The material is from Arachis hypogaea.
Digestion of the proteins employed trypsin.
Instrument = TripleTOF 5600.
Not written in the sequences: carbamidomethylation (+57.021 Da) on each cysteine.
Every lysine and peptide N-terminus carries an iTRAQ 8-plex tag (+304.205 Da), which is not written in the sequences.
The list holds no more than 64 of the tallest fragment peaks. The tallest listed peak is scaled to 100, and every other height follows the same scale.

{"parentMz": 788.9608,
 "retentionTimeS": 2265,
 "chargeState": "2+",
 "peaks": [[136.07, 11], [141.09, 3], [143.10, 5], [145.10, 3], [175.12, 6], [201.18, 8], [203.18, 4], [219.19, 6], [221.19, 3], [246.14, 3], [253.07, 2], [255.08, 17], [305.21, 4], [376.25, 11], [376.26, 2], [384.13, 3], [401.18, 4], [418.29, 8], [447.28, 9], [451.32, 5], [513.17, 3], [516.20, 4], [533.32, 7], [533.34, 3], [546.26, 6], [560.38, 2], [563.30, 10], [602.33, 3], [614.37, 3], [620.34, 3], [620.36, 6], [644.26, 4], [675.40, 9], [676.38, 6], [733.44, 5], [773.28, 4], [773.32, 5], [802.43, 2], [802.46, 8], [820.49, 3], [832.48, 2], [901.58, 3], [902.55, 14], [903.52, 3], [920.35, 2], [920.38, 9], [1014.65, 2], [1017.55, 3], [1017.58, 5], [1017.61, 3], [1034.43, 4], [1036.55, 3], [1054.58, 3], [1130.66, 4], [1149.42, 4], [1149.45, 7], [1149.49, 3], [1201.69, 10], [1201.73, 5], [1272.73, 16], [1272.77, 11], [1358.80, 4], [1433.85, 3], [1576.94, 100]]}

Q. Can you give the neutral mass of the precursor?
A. Result 1575.907 Da; calc: (m/z − 1.00728) × 2.

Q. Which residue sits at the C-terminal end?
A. Arginine (R)

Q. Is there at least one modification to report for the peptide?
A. No, there is none to report.

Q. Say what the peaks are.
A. 136.07 imm Y, 175.12 y1, 376.25 b1, 447.28 b2, 546.26 y4-NH3, 560.38 b3, 563.30 y4, 675.40 b4, 676.38 y5, 901.58 b6, 902.55 y7, 1014.65 b7, 1017.58 y8, 1130.66 y9, 1201.69 y10, 1576.94 parent

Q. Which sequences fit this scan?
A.
1. AAIDLLLPYQR (95%)

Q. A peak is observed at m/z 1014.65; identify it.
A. m/z 1014.65 corresponds to b7, i.e. the first 7 residues (AAIDLLL), charge 1+.

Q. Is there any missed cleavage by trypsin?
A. Zero missed sites.